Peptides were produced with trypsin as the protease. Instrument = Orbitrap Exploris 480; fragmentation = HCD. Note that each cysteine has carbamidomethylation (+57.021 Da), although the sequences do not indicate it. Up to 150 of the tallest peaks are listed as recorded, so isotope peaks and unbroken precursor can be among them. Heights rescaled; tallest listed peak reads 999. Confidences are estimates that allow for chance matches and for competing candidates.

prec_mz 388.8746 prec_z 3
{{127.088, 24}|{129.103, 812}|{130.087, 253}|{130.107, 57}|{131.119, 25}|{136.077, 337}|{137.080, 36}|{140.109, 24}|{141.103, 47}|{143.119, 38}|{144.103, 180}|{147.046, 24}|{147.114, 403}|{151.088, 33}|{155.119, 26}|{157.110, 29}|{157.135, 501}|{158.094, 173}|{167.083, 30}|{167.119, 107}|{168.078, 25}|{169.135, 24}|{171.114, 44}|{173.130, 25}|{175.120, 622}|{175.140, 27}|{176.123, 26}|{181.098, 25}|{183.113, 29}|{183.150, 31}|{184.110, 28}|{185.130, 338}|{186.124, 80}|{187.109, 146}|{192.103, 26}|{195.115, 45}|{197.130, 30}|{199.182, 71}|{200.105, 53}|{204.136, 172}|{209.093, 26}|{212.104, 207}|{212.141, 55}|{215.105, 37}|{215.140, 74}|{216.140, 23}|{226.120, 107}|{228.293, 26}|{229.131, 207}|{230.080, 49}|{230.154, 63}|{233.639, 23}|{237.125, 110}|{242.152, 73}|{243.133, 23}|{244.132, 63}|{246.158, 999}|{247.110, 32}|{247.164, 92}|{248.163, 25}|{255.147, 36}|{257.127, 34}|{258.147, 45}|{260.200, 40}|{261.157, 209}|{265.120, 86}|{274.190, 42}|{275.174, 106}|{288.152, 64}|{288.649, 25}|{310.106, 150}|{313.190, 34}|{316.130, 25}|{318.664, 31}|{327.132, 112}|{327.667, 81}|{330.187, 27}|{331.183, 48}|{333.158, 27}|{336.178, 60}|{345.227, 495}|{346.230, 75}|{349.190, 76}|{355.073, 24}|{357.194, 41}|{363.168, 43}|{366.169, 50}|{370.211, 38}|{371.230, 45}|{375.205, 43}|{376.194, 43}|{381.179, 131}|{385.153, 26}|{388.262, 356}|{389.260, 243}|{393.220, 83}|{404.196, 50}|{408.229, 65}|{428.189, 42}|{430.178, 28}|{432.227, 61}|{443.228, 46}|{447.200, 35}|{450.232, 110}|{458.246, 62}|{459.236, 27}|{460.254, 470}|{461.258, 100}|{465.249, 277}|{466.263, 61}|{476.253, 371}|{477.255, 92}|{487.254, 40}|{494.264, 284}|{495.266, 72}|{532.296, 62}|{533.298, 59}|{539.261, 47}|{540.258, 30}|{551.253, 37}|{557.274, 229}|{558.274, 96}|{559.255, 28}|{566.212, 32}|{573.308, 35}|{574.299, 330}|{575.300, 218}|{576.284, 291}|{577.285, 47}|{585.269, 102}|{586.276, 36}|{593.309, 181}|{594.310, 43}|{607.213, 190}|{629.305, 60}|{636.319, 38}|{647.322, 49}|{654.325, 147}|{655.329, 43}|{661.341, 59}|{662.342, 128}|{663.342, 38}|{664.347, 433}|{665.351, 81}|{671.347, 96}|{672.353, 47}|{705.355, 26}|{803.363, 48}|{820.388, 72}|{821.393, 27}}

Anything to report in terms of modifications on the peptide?
The answer is no.

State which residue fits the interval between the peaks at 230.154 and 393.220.
The match is tyrosine (Y): gap 163.066, residue mass 163.063.

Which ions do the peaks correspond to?
y_1 +R 175.12 | y_2 +A 246.16 | y_3 +V 345.23 | y_4 +D 460.25 | y_5 +N 574.30 | y_6 +P 671.35 | y_6++ 336.18 | b_2 +KT 230.15 | b_3 +Y 393.22 | b_4 +T 494.26 | b_7 +PND 820.39 | y_1-H2O 157.11 | y_1-NH3 158.09 | y_2-NH3 229.13 | y_4-NH3 443.23 | y_5-NH3 557.27 | y_6-NH3 654.33 | y_6-NH3++ 327.67 | b_2-H2O 212.14 | b_3-H2O 375.21 | b_4-H2O 476.25 | b_5-H2O 573.31 | b_7-NH3 803.36 | internal-PND 327.13 | internal-TYT 366.17 | Y immonium 136.08 | Y immonium M+1 137.08 | y_1 M+1 176.12 | y_3 M+1 346.23 | y_4 M+1 461.26 | b_4-H2O M+1 477.26 | b_4 M+1 495.27 | y_5-NH3 M+1 558.27 | y_5 M+1 575.30 | y_6-NH3 M+1 655.33 | y_6 M+1 672.35 | b_7 M+1 821.39

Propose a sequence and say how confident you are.
KTYTPNDVAR
Conf.: 0.99
Probably co-isolated: LAQGFNK (2+, m/z 389.22): y_1 147.11 | b_2 185.13 | y_2 261.16 | b_3 313.19 | b_4 370.21 | y_3 408.23 | y_4 465.25 | y_5 593.31 | y_6 664.35